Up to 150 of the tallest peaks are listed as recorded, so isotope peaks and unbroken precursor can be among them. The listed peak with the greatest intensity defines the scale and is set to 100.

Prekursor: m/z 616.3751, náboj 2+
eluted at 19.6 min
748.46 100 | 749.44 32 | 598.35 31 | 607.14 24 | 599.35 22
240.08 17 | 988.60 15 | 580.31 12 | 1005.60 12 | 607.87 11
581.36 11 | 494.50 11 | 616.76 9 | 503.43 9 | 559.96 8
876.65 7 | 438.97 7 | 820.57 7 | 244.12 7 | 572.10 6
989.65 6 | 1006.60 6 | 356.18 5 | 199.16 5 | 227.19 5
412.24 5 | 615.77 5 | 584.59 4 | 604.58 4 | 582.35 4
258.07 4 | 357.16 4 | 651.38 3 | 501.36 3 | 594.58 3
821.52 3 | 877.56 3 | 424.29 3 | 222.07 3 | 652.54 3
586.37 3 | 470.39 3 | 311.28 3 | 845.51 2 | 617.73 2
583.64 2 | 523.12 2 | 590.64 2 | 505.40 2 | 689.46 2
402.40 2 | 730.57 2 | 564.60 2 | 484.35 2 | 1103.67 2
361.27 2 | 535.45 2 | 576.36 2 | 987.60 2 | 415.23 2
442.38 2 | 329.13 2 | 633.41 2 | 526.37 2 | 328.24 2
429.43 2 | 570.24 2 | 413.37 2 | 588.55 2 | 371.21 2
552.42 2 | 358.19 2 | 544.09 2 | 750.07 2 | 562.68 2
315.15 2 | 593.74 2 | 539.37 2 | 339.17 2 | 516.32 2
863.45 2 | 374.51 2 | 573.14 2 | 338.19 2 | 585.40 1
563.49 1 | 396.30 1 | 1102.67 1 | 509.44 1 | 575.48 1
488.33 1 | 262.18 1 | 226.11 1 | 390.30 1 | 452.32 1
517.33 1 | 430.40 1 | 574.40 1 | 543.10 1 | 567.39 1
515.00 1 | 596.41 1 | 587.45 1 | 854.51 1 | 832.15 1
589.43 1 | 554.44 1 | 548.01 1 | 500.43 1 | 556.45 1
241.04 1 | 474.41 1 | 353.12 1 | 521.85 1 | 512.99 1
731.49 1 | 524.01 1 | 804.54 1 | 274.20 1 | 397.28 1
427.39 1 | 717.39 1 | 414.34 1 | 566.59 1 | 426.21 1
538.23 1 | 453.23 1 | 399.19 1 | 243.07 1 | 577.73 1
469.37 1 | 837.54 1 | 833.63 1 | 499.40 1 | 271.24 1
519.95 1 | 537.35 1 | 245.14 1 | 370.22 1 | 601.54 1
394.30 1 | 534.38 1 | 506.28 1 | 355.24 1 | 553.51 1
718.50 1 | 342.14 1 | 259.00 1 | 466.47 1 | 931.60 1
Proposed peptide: IIEKPAPAPAPK [firm]
Elemental formula: C58H98N14O15; Mass error: +1.7 ppm; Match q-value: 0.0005; Precursor neutral mass: 1230.736 Da; Order not shown by the fragments: P7-A8, P9-A10, P11-K12
Matched peaks: 748.46 -> y(8), 607.14 -> precursor-H2O^2+, 988.60 -> b(10), 580.31 -> y(6), 1005.60 -> y(10), 581.36 -> b(5), 494.50 -> y(10)-H2O^2+, 503.43 -> y(10)^2+, 559.96 -> y(11)^2+, 876.65 -> y(9), 438.97 -> y(9)^2+, 820.57 -> b(8), 244.12 -> y(2), 989.65 -> b(10) isotope, 1006.60 -> y(10) isotope, 356.18 -> b(3), 199.16 -> a(2), 412.24 -> y(4), 582.35 -> b(5) isotope, 651.38 -> y(7), 821.52 -> b(8) isotope, 877.56 -> y(9) isotope, 413.37 -> y(4) isotope

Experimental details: Proteolytic enzyme: trypsin. Instrument: LTQ Orbitrap Velos (fragmentation by CID). Fragments were measured at unit resolution, so match them within 0.5 m/z.